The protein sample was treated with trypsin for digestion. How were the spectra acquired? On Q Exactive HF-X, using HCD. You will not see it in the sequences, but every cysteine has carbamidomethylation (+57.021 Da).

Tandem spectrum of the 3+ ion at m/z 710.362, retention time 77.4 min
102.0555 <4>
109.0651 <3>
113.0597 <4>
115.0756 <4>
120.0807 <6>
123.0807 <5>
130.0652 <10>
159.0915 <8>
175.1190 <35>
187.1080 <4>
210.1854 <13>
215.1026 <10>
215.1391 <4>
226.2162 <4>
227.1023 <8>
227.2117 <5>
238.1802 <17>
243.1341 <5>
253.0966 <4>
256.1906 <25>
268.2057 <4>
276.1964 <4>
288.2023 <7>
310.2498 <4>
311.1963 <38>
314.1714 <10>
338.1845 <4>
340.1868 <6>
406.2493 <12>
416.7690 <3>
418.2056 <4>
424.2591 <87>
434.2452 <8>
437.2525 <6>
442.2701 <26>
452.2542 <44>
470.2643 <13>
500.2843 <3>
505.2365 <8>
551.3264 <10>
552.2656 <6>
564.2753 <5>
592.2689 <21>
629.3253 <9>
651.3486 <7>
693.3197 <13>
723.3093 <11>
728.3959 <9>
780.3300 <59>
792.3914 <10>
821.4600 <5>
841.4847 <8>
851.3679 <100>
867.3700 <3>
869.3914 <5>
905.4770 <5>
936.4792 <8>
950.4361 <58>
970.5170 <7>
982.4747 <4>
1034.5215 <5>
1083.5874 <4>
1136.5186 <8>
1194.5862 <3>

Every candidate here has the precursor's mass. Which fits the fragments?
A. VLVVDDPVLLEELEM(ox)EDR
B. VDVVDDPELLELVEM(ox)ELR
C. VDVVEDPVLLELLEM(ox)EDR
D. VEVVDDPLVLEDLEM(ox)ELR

Best fit: B

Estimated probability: 99%
Identified fragments: 102.0555 (E immonium), 175.1190 (y1), 187.1080 (a2), 215.1026 (b2), 288.2023 (y2), 314.1714 (b3), 340.1868 (int. PEL), 500.2843 (y4-CH4SO), 564.2753 (y4), 629.3253 (y5-CH4SO), 693.3197 (y5), 728.3959 (y6-CH4SO), 792.3914 (y6), 851.3679 (b8-H2O), 869.3914 (b8), 905.4770 (y7), 970.5170 (y8-CH4SO), 982.4747 (b9), 1034.5215 (y8)